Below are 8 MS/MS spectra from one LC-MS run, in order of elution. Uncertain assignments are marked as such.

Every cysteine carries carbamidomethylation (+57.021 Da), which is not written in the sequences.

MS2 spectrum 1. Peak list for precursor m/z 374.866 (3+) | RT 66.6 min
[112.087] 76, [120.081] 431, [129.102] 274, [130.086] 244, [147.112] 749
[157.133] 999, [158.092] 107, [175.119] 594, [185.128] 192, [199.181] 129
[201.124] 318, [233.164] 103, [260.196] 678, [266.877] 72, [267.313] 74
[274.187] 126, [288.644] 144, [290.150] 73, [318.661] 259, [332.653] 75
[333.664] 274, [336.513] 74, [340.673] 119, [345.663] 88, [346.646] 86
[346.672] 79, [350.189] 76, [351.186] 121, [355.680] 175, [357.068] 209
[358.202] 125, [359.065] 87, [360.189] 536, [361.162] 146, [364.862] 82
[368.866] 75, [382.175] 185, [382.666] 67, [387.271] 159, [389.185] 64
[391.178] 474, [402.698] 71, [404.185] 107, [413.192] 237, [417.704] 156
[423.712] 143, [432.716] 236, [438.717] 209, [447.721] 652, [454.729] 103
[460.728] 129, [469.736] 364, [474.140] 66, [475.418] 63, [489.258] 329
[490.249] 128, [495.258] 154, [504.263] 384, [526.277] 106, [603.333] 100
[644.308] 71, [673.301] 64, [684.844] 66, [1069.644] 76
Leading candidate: ALIDSPTIVR and a calcium ion in place of two protons (+37.947 Da), position not fixed by the fragments
Confidence: 0.90
Also possible: -
Protein: Large ribosomal subunit protein eL14 domain-containing protein (AXG93_1333s1040, A0A176WRL1)
Organism: Marchantia polymorpha
Peak assignments:
[112.087] 76 [R-NH3 immonium], [120.081] 431 [unassigned], [129.102] 274 [unassigned], [130.086] 244 [unassigned], [147.112] 749 [unassigned]
[157.133] 999 [a2], [158.092] 107 [y1-NH3], [175.119] 594 [y1], [185.128] 192 [b2], [199.181] 129 [unassigned]
[201.124] 318 [unassigned], [233.164] 103 [unassigned], [260.196] 678 [unassigned], [266.877] 72 [unassigned], [267.313] 74 [unassigned]
[274.187] 126 [y2], [288.644] 144 [unassigned], [290.150] 73 [unassigned], [318.661] 259 [unassigned], [332.653] 75 [unassigned]
[333.664] 274 [unassigned], [336.513] 74 [unassigned], [340.673] 119 [unassigned], [345.663] 88 [unassigned], [346.646] 86 [unassigned]
[346.672] 79 [unassigned], [350.189] 76 [unassigned], [351.186] 121 [y9^3], [355.680] 175 [unassigned], [357.068] 209 [unassigned]
[358.202] 125 [unassigned], [359.065] 87 [unassigned], [360.189] 536 [unassigned], [361.162] 146 [unassigned], [364.862] 82 [unassigned]
[368.866] 75 [prec-H2O^3], [382.175] 185 [unassigned], [382.666] 67 [unassigned], [387.271] 159 [y3], [389.185] 64 [unassigned]
[391.178] 474 [unassigned], [402.698] 71 [unassigned], [404.185] 107 [y7-H2O^2], [413.192] 237 [y7^2], [417.704] 156 [unassigned]
[423.712] 143 [unassigned], [432.716] 236 [unassigned], [438.717] 209 [unassigned], [447.721] 652 [unassigned], [454.729] 103 [unassigned]
[460.728] 129 [y8-H2O^2], [469.736] 364 [y8^2], [474.140] 66 [unassigned], [475.418] 63 [unassigned], [489.258] 329 [unassigned]
[490.249] 128 [unassigned], [495.258] 154 [unassigned], [504.263] 384 [unassigned], [526.277] 106 [y9^2], [603.333] 100 [unassigned]
[644.308] 71 [unassigned], [673.301] 64 [unassigned], [684.844] 66 [unassigned], [1069.644] 76 [unassigned]

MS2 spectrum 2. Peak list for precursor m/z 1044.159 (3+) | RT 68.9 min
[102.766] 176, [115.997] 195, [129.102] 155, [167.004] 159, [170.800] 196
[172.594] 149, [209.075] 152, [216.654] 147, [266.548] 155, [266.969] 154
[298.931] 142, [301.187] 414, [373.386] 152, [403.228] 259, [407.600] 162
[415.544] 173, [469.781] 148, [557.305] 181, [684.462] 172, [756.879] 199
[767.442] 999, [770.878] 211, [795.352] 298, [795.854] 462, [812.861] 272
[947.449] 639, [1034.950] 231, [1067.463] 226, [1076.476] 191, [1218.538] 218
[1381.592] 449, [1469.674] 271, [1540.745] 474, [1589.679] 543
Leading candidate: TRVEAPLPSSN[Deamidated]GSTAAPASEEEPFSNGGSPGK as its M+1 isotope
Confidence: 0.60
Also possible: -
Peak assignments:
[102.766] 176 [unassigned], [115.997] 195 [unassigned], [129.102] 155 [y1-H2O], [167.004] 159 [unassigned], [170.800] 196 [unassigned]
[172.594] 149 [unassigned], [209.075] 152 [unassigned], [216.654] 147 [unassigned], [266.548] 155 [unassigned], [266.969] 154 [unassigned]
[298.931] 142 [unassigned], [301.187] 414 [y3], [373.386] 152 [unassigned], [403.228] 259 [unassigned], [407.600] 162 [unassigned]
[415.544] 173 [unassigned], [469.781] 148 [unassigned], [557.305] 181 [b5], [684.462] 172 [unassigned], [756.879] 199 [unassigned]
[767.442] 999 [b7], [770.878] 211 [b16^2], [795.352] 298 [y16^2], [795.854] 462 [y16^2 isotope], [812.861] 272 [unassigned]
[947.449] 639 [y10], [1034.950] 231 [unassigned], [1067.463] 226 [unassigned], [1076.476] 191 [y11], [1218.538] 218 [unassigned]
[1381.592] 449 [unassigned], [1469.674] 271 [unassigned], [1540.745] 474 [b16], [1589.679] 543 [y16]

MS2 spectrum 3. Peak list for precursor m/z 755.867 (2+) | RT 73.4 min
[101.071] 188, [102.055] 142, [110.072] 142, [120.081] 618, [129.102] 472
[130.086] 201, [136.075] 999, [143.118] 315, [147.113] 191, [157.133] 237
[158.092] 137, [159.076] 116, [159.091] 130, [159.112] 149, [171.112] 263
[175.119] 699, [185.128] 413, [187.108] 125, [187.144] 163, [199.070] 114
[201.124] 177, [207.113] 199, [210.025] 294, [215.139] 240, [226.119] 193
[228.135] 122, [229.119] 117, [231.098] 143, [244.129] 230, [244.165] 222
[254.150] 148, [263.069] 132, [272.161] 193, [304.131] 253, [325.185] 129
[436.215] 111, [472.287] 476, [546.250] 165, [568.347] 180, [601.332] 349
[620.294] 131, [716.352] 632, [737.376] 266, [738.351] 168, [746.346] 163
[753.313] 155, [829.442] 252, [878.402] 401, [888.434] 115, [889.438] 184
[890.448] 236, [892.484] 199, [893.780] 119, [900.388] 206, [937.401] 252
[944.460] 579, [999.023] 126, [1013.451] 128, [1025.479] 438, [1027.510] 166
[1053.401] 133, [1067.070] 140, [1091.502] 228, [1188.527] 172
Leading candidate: LASFM[Oxidation]DIDEPTVR as its M+1 isotope
Confidence: 0.99
Also possible: -
Mods: oxidation on M5
Matched intensity: 37%
Protein: Eukaryotic translation initiation factor 3 subunit L (AXG93_977s1240, A0A176WBG8)
Organism: Marchantia polymorpha
Peak assignments:
[101.071] 188 [unassigned], [102.055] 142 [E immonium], [110.072] 142 [unassigned], [120.081] 618 [F immonium], [129.102] 472 [unassigned]
[130.086] 201 [unassigned], [136.075] 999 [unassigned], [143.118] 315 [unassigned], [147.113] 191 [unassigned], [157.133] 237 [a2]
[158.092] 137 [y1-NH3], [159.076] 116 [unassigned], [159.091] 130 [unassigned], [159.112] 149 [unassigned], [171.112] 263 [unassigned]
[175.119] 699 [y1], [185.128] 413 [b2], [187.108] 125 [unassigned], [187.144] 163 [unassigned], [199.070] 114 [unassigned]
[201.124] 177 [unassigned], [207.113] 199 [unassigned], [210.025] 294 [unassigned], [215.139] 240 [unassigned], [226.119] 193 [unassigned]
[228.135] 122 [unassigned], [229.119] 117 [unassigned], [231.098] 143 [unassigned], [244.129] 230 [unassigned], [244.165] 222 [a3]
[254.150] 148 [b3-H2O], [263.069] 132 [unassigned], [272.161] 193 [b3], [304.131] 253 [unassigned], [325.185] 129 [unassigned]
[436.215] 111 [unassigned], [472.287] 476 [y4], [546.250] 165 [y9^2], [568.347] 180 [unassigned], [601.332] 349 [y5]
[620.294] 131 [unassigned], [716.352] 632 [y6], [737.376] 266 [unassigned], [738.351] 168 [unassigned], [746.346] 163 [unassigned]
[753.313] 155 [unassigned], [829.442] 252 [y7], [878.402] 401 [unassigned], [888.434] 115 [unassigned], [889.438] 184 [unassigned]
[890.448] 236 [unassigned], [892.484] 199 [unassigned], [893.780] 119 [unassigned], [900.388] 206 [unassigned], [937.401] 252 [unassigned]
[944.460] 579 [y8], [999.023] 126 [unassigned], [1013.451] 128 [unassigned], [1025.479] 438 [unassigned], [1027.510] 166 [y9-CH4SO]
[1053.401] 133 [unassigned], [1067.070] 140 [unassigned], [1091.502] 228 [y9], [1188.527] 172 [unassigned]

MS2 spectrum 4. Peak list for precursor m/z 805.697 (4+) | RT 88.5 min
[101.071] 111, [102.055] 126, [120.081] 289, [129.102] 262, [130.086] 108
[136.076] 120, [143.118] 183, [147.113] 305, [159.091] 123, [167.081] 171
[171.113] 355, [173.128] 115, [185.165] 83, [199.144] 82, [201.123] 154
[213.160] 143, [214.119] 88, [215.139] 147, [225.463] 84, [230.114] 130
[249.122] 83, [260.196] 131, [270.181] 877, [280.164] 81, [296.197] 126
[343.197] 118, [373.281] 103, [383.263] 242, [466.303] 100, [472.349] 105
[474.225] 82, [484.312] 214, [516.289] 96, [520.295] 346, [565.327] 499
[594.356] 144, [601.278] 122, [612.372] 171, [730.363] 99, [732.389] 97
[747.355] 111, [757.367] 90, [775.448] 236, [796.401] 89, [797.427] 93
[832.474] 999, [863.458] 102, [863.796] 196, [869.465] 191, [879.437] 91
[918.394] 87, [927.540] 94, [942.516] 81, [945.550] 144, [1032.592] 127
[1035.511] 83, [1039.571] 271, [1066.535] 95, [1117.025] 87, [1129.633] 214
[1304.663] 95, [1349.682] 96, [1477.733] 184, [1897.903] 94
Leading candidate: AVVITQPGGPDVLQLKDVEEPSLGSSEVLIK as its M+2 isotope
Confidence: 0.90
Also possible: -
Mods: none
Matched intensity: 64%
Protein: Enoyl reductase (ER) domain-containing protein (AXG93_620s1240, A0A176VRH3)
Organism: Marchantia polymorpha
Peak assignments:
[101.071] 111 [Q immonium], [102.055] 126 [E immonium], [120.081] 289 [unassigned], [129.102] 262 [y1-H2O], [130.086] 108 [y1-NH3]
[136.076] 120 [unassigned], [143.118] 183 [a2], [147.113] 305 [y1], [159.091] 123 [unassigned], [167.081] 171 [unassigned]
[171.113] 355 [b2], [173.128] 115 [internal SL-CO], [185.165] 83 [internal VI-CO], [199.144] 82 [internal VV], [201.123] 154 [internal SL]
[213.160] 143 [internal VI], [214.119] 88 [unassigned], [215.139] 147 [internal IT], [225.463] 84 [unassigned], [230.114] 130 [internal TQ]
[249.122] 83 [unassigned], [260.196] 131 [y2], [270.181] 877 [b3], [280.164] 81 [unassigned], [296.197] 126 [unassigned]
[343.197] 118 [internal ITQ], [373.281] 103 [y3], [383.263] 242 [b4], [466.303] 100 [b5-H2O], [472.349] 105 [y4]
[474.225] 82 [unassigned], [484.312] 214 [b5], [516.289] 96 [unassigned], [520.295] 346 [unassigned], [565.327] 499 [y11^2]
[594.356] 144 [b6-H2O], [601.278] 122 [unassigned], [612.372] 171 [b6], [730.363] 99 [unassigned], [732.389] 97 [unassigned]
[747.355] 111 [unassigned], [757.367] 90 [unassigned], [775.448] 236 [y7], [796.401] 89 [unassigned], [797.427] 93 [unassigned]
[832.474] 999 [y8], [863.458] 102 [unassigned], [863.796] 196 [unassigned], [869.465] 191 [y25^3], [879.437] 91 [unassigned]
[918.394] 87 [unassigned], [927.540] 94 [y9-H2O], [942.516] 81 [unassigned], [945.550] 144 [y9], [1032.592] 127 [y10]
[1035.511] 83 [unassigned], [1039.571] 271 [unassigned], [1066.535] 95 [unassigned], [1117.025] 87 [unassigned], [1129.633] 214 [y11]
[1304.663] 95 [unassigned], [1349.682] 96 [unassigned], [1477.733] 184 [unassigned], [1897.903] 94 [unassigned]

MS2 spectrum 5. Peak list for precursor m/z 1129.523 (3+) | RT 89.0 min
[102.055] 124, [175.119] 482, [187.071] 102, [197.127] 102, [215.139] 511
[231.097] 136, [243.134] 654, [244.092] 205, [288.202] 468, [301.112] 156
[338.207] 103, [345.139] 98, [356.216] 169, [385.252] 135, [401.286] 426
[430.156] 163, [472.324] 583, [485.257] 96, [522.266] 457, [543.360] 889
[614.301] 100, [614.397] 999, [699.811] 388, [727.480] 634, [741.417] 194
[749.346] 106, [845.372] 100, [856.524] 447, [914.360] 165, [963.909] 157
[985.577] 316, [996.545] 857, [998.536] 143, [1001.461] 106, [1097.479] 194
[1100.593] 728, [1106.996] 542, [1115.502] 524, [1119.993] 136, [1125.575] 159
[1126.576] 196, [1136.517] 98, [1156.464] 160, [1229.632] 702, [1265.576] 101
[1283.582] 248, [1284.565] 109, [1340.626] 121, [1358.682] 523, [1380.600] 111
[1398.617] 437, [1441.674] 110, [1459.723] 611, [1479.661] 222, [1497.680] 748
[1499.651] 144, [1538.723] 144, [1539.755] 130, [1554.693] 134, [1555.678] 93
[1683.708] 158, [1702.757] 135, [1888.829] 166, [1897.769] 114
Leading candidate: EILETYDHNPADVGENETEEDEELAAAIIR as its M+1 isotope
Confidence: 0.95
Also possible: -
Mods: none
Matched intensity: 74%
Protein: NusB/RsmB/TIM44 domain-containing protein (Mp_3g06870, A0AAF6AY55)
Organism: Marchantia polymorpha
Peak assignments:
[102.055] 124 [a1], [175.119] 482 [y1], [187.071] 102 [internal AD], [197.127] 102 [unassigned], [215.139] 511 [a2]
[231.097] 136 [internal ET], [243.134] 654 [b2], [244.092] 205 [internal EN], [288.202] 468 [y2], [301.112] 156 [internal GEN]
[338.207] 103 [b3-H2O], [345.139] 98 [internal NET], [356.216] 169 [b3], [385.252] 135 [unassigned], [401.286] 426 [y3]
[430.156] 163 [internal GENE], [472.324] 583 [y4], [485.257] 96 [b4], [522.266] 457 [unassigned], [543.360] 889 [y5]
[614.301] 100 [unassigned], [614.397] 999 [y6], [699.811] 388 [b12^2], [727.480] 634 [y7], [741.417] 194 [unassigned]
[749.346] 106 [b13^2], [845.372] 100 [unassigned], [856.524] 447 [y8], [914.360] 165 [unassigned], [963.909] 157 [b17^2]
[985.577] 316 [y9], [996.545] 857 [unassigned], [998.536] 143 [unassigned], [1001.461] 106 [b8], [1097.479] 194 [b9-H2O]
[1100.593] 728 [y10], [1106.996] 542 [unassigned], [1115.502] 524 [b9], [1119.993] 136 [unassigned], [1125.575] 159 [unassigned]
[1126.576] 196 [unassigned], [1136.517] 98 [unassigned], [1156.464] 160 [unassigned], [1229.632] 702 [y11], [1265.576] 101 [b11-H2O]
[1283.582] 248 [b11], [1284.565] 109 [unassigned], [1340.626] 121 [unassigned], [1358.682] 523 [y12], [1380.600] 111 [b12-H2O]
[1398.617] 437 [b12], [1441.674] 110 [unassigned], [1459.723] 611 [y13], [1479.661] 222 [b13-H2O], [1497.680] 748 [b13]
[1499.651] 144 [unassigned], [1538.723] 144 [unassigned], [1539.755] 130 [unassigned], [1554.693] 134 [b14], [1555.678] 93 [unassigned]
[1683.708] 158 [unassigned], [1702.757] 135 [unassigned], [1888.829] 166 [unassigned], [1897.769] 114 [unassigned]

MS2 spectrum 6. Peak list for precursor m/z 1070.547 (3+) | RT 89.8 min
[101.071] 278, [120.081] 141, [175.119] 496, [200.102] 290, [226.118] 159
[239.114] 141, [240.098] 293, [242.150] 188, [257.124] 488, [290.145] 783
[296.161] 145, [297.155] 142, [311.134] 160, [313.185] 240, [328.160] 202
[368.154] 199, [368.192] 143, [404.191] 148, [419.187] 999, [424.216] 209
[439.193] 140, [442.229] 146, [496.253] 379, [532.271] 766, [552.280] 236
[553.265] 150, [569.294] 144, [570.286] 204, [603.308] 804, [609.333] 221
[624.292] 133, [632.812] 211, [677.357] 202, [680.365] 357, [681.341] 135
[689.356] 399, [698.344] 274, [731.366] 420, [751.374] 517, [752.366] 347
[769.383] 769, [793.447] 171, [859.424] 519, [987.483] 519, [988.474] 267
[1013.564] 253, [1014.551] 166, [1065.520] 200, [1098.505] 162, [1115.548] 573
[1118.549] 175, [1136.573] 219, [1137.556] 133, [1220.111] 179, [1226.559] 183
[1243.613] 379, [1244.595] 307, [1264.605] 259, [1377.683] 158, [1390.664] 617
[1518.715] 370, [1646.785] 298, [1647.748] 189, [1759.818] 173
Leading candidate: ELAQQQAPQAAQLALQQFQQQQQALEDR as its M+2 isotope
Confidence: 0.99
Also possible: -
Mods: none
Matched intensity: 71%
Protein: CCR4-NOT transcription complex subunit 1-like (AXG93_4421s1330, A0A176WFJ4)
Organism: Marchantia polymorpha
Peak assignments:
[101.071] 278 [Q immonium], [120.081] 141 [F immonium], [175.119] 496 [y1], [200.102] 290 [internal AQ], [226.118] 159 [internal PQ]
[239.114] 141 [unassigned], [240.098] 293 [unassigned], [242.150] 188 [internal QL], [257.124] 488 [internal QQ], [290.145] 783 [y2]
[296.161] 145 [b3-H2O], [297.155] 142 [internal QAP], [311.134] 160 [unassigned], [313.185] 240 [internal LAQ], [328.160] 202 [internal AQQ]
[368.154] 199 [unassigned], [368.192] 143 [internal APQA], [404.191] 148 [internal QQF], [419.187] 999 [y3], [424.216] 209 [b4-H2O]
[439.193] 140 [unassigned], [442.229] 146 [b4], [496.253] 379 [internal PQAAQ], [532.271] 766 [y4], [552.280] 236 [b5-H2O]
[553.265] 150 [b5-NH3], [569.294] 144 [unassigned], [570.286] 204 [b5], [603.308] 804 [y5], [609.333] 221 [internal PQAAQL]
[624.292] 133 [unassigned], [632.812] 211 [unassigned], [677.357] 202 [unassigned], [680.365] 357 [unassigned], [681.341] 135 [unassigned]
[689.356] 399 [unassigned], [698.344] 274 [b6], [731.366] 420 [y6], [751.374] 517 [b7-H2O], [752.366] 347 [unassigned]
[769.383] 769 [b7], [793.447] 171 [unassigned], [859.424] 519 [y7], [987.483] 519 [y8], [988.474] 267 [unassigned]
[1013.564] 253 [unassigned], [1014.551] 166 [unassigned], [1065.520] 200 [b10], [1098.505] 162 [y9-NH3], [1115.548] 573 [y9]
[1118.549] 175 [b11-H2O], [1136.573] 219 [b11], [1137.556] 133 [unassigned], [1220.111] 179 [y21^2], [1226.559] 183 [unassigned]
[1243.613] 379 [unassigned], [1244.595] 307 [unassigned], [1264.605] 259 [unassigned], [1377.683] 158 [unassigned], [1390.664] 617 [y11]
[1518.715] 370 [y12], [1646.785] 298 [y13], [1647.748] 189 [unassigned], [1759.818] 173 [unassigned]

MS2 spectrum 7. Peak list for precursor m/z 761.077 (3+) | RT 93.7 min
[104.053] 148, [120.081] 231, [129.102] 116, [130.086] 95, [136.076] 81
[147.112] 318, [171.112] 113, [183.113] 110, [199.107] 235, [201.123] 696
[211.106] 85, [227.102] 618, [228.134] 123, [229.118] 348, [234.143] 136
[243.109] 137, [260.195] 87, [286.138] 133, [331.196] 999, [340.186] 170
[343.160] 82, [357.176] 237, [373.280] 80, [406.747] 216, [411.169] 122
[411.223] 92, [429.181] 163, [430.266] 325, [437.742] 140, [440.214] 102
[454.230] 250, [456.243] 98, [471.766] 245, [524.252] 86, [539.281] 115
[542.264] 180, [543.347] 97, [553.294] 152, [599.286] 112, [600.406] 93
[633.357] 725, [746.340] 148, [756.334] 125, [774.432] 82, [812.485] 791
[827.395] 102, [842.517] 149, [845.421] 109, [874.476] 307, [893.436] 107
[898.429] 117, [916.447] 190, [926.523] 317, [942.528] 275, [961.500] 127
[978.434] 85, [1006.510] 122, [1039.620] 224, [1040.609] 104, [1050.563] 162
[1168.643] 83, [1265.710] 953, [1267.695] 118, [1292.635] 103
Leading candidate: EVMSIGEVAVPELNPDQVLIK as its M+1 isotope
Confidence: 0.99
Also possible: -
Mods: none
Matched intensity: 64%
Protein: Enoyl reductase (ER) domain-containing protein (AXG93_4620s1650, A0A176VX20)
Organism: Marchantia polymorpha
Peak assignments:
[104.053] 148 [M immonium], [120.081] 231 [unassigned], [129.102] 116 [y1-H2O], [130.086] 95 [y1-NH3], [136.076] 81 [unassigned]
[147.112] 318 [y1], [171.112] 113 [internal IG], [183.113] 110 [unassigned], [199.107] 235 [internal PE-CO], [201.123] 696 [a2]
[211.106] 85 [b2-H2O], [227.102] 618 [internal PE], [228.134] 123 [internal LN], [229.118] 348 [b2], [234.143] 136 [unassigned]
[243.109] 137 [unassigned], [260.195] 87 [y2], [286.138] 133 [internal GEV], [331.196] 999 [unassigned], [340.186] 170 [internal PEL]
[343.160] 82 [internal DQV], [357.176] 237 [internal ELN], [373.280] 80 [y3], [406.747] 216 [y7^2], [411.169] 122 [unassigned]
[411.223] 92 [unassigned], [429.181] 163 [b4-H2O], [430.266] 325 [unassigned], [437.742] 140 [unassigned], [440.214] 102 [internal LNPD]
[454.230] 250 [internal PELN], [456.243] 98 [internal DQVL], [471.766] 245 [unassigned], [524.252] 86 [unassigned], [539.281] 115 [unassigned]
[542.264] 180 [b5-H2O], [543.347] 97 [unassigned], [553.294] 152 [internal PDQVL], [599.286] 112 [b6-H2O], [600.406] 93 [y5]
[633.357] 725 [y11^2], [746.340] 148 [b7], [756.334] 125 [unassigned], [774.432] 82 [unassigned], [812.485] 791 [y7]
[827.395] 102 [b8-H2O], [842.517] 149 [unassigned], [845.421] 109 [unassigned], [874.476] 307 [unassigned], [893.436] 107 [unassigned]
[898.429] 117 [b9-H2O], [916.447] 190 [b9], [926.523] 317 [y8], [942.528] 275 [unassigned], [961.500] 127 [unassigned]
[978.434] 85 [unassigned], [1006.510] 122 [unassigned], [1039.620] 224 [y9], [1040.609] 104 [unassigned], [1050.563] 162 [unassigned]
[1168.643] 83 [y10], [1265.710] 953 [y11], [1267.695] 118 [unassigned], [1292.635] 103 [unassigned]

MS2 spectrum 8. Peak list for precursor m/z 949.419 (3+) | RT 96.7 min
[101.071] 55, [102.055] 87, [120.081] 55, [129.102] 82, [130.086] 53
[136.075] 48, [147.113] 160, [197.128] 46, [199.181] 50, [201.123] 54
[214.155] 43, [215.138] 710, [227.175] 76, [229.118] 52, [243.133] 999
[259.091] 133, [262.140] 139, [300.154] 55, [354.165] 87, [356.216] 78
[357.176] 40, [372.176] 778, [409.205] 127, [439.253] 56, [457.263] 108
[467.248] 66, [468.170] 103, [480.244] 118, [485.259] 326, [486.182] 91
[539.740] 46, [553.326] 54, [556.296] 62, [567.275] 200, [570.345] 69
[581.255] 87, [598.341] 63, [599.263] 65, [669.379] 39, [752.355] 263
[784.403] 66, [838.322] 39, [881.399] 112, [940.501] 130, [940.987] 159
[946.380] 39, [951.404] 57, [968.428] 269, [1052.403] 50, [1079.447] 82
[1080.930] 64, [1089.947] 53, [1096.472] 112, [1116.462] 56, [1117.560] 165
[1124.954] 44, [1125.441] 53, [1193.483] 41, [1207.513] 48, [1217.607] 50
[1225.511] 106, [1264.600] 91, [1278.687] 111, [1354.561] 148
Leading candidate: LEELLADLENLSVEEQSEGQSAFDK and an iron(III) ion in place of three protons (+52.911 Da), position not fixed by the fragments
Confidence: 0.90
Also possible: -
Peak assignments:
[101.071] 55 [Q immonium], [102.055] 87 [E immonium], [120.081] 55 [F immonium], [129.102] 82 [y1-H2O], [130.086] 53 [y1-NH3]
[136.075] 48 [unassigned], [147.113] 160 [y1], [197.128] 46 [unassigned], [199.181] 50 [internal LL-CO], [201.123] 54 [internal LS]
[214.155] 43 [unassigned], [215.138] 710 [a2], [227.175] 76 [internal LL], [229.118] 52 [internal DL], [243.133] 999 [b2]
[259.091] 133 [internal EE], [262.140] 139 [y2], [300.154] 55 [internal LAD], [354.165] 87 [b3-H2O], [356.216] 78 [internal ELL]
[357.176] 40 [unassigned], [372.176] 778 [b3], [409.205] 127 [y3], [439.253] 56 [unassigned], [457.263] 108 [a4]
[467.248] 66 [b4-H2O], [468.170] 103 [unassigned], [480.244] 118 [y4], [485.259] 326 [b4], [486.182] 91 [unassigned]
[539.740] 46 [y10-H2O^2], [553.326] 54 [unassigned], [556.296] 62 [unassigned], [567.275] 200 [y5], [570.345] 69 [a5]
[581.255] 87 [unassigned], [598.341] 63 [b5], [599.263] 65 [unassigned], [669.379] 39 [b6], [752.355] 263 [y7]
[784.403] 66 [b7], [838.322] 39 [unassigned], [881.399] 112 [y8], [940.501] 130 [unassigned], [940.987] 159 [unassigned]
[946.380] 39 [unassigned], [951.404] 57 [y9-NH3], [968.428] 269 [y9], [1052.403] 50 [unassigned], [1079.447] 82 [b9]
[1080.930] 64 [y19-NH3^2], [1089.947] 53 [unassigned], [1096.472] 112 [unassigned], [1116.462] 56 [unassigned], [1117.560] 165 [unassigned]
[1124.954] 44 [y20^2], [1125.441] 53 [unassigned], [1193.483] 41 [b10], [1207.513] 48 [y11-H2O], [1217.607] 50 [unassigned]
[1225.511] 106 [unassigned], [1264.600] 91 [unassigned], [1278.687] 111 [unassigned], [1354.561] 148 [y12]

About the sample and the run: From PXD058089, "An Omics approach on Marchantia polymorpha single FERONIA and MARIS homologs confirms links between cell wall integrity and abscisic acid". In terms of species, the sample is from Marchantia polymorpha. Experimental condition: run type: fraction series; material: thallus with rhizoids; pooled conditions: Tak-1, Tak-2, Mpfer-1, Mpmri-1; extract: strong cation exchange fractionation; fraction: SCX fraction 6. The proteins were cleaved with trypsin. The mass spectrometer used was Q Exactive Plus, with HCD as the fragmentation method.